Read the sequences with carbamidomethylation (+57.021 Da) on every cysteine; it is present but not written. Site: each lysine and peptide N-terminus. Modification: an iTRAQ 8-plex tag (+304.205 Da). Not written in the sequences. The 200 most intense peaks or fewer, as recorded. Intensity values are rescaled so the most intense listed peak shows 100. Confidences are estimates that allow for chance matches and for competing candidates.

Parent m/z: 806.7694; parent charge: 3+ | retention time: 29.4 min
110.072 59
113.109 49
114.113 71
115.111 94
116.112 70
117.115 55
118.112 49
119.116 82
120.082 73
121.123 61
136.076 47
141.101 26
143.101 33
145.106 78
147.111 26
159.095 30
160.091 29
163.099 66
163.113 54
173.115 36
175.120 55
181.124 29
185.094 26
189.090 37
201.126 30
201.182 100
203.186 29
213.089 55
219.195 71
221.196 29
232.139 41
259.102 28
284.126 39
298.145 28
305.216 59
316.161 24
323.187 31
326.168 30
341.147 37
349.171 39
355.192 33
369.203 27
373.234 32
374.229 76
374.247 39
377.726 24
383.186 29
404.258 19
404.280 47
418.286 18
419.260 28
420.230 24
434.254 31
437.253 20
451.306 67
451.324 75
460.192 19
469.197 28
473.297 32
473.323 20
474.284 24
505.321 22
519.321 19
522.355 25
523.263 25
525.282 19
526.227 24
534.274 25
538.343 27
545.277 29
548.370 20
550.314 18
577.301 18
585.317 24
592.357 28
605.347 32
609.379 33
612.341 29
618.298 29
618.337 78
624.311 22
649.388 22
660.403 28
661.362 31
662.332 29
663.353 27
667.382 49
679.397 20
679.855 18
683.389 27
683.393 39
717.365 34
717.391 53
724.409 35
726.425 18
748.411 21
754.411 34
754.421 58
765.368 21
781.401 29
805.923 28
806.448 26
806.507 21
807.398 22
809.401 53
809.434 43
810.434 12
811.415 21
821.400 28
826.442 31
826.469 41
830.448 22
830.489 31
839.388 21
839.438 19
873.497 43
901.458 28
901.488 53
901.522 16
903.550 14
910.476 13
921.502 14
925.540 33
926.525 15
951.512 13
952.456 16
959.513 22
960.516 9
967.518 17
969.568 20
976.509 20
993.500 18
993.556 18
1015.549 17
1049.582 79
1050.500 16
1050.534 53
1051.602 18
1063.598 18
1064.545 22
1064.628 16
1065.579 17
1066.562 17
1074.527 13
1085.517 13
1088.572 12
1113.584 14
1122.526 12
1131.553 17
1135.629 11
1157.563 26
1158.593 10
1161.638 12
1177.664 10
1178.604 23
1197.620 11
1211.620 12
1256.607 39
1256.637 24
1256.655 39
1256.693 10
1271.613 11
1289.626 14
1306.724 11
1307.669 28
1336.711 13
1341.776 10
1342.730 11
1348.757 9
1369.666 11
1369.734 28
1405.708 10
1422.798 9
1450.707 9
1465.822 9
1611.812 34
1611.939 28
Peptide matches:
  VTSSFVSEDIPDAVSEK [90%]
Mods: only the fixed ones
Elemental formula: C92[13C]14H172N24[15N]2O37
Matched intensity: 19%
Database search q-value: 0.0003
Observed mass: 2417.286 Da
Identified fragments: 451.324 (y1), 667.382 (y3), 419.260 (y5^2), 1049.582 (y7), 404.280 (b1), 505.321 (b2), 592.357 (b3), 679.397 (b4), 826.469 (b5), 925.540 (b6), 1256.637 (b9), 1369.734 (b10), 649.388 (y3-H2O), 305.216 (tag ion), 113.109 (tag reporter), 114.113 (tag reporter), 115.111 (tag reporter), 116.112 (tag reporter), 117.115 (tag reporter), 118.112 (tag reporter), 119.116 (tag reporter)

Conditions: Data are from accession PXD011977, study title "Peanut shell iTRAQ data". The sample was prepared from Arachis hypogaea. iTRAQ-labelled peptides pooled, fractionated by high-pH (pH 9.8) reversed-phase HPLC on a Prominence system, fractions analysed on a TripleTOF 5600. Sample details: run type: fraction series; material: shell; extract: high-pH reversed-phase peptide fraction; itraq channels: mixed treatment conditions. Protease for the digest: trypsin. Recorded on TripleTOF 5600.